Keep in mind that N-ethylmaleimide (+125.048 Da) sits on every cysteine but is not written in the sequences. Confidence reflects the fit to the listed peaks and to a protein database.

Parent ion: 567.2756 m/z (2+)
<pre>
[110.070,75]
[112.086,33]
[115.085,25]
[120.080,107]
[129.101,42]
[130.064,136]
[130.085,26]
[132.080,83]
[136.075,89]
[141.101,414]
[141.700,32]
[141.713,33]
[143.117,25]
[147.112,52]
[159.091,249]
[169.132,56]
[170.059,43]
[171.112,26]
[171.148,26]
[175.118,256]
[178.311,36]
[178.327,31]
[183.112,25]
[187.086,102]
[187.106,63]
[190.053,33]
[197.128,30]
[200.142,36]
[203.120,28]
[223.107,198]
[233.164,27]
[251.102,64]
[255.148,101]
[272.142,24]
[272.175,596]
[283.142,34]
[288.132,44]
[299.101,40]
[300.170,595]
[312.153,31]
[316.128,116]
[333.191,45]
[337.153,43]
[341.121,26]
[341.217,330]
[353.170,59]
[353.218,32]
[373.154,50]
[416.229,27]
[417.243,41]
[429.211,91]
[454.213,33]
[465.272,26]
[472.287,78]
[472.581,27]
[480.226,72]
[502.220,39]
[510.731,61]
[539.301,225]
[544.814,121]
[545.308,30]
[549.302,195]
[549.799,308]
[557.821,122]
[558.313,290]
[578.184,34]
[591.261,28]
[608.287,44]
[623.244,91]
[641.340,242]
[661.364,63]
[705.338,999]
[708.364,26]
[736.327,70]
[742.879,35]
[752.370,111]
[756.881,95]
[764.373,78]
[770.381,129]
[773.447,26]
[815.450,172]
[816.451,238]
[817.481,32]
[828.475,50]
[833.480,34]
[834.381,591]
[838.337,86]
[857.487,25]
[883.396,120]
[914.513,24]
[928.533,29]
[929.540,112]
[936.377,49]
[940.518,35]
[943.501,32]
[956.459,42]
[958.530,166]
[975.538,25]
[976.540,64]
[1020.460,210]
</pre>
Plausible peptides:
  IWEPQM(ox)WK, firm
PTMs: oxidation on M6 | Molecular formula: C54H76N12O13S | Precursor error: -0.8 ppm | Precursor neutral mass: 1132.537 Da | Order taken from the database: none
Labelled peaks: [(129.101, "y1-H2O"), (130.085, "y1-NH3"), (147.112, "y1"), (159.091, "imm W"), (272.175, "a2"), (300.170, "b2"), (333.191, "y2"), (353.170, "y5++"), (373.154, "int. PQM(ox)"), (416.229, "y3-CH4SO"), (429.211, "b3"), (480.226, "y3"), (502.220, "y7-NH3++"), (510.731, "y7++"), (591.261, "y4-NH3"), (608.287, "y4"), (641.340, "y5-CH4SO"), (705.338, "y5"), (770.381, "y6-CH4SO"), (834.381, "y6"), (956.459, "y7-CH4SO"), (1020.460, "y7")]

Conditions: Organisms in this study: Yarrowia lipolytica and Rhodotorula toruloides. The sample: strain: IFO0880; material: cells; method: label-free data-dependent acquisition, Orbitrap Fusion Lumos. Proteins were subjected to digestion with trypsin. Fragmentation | HCD.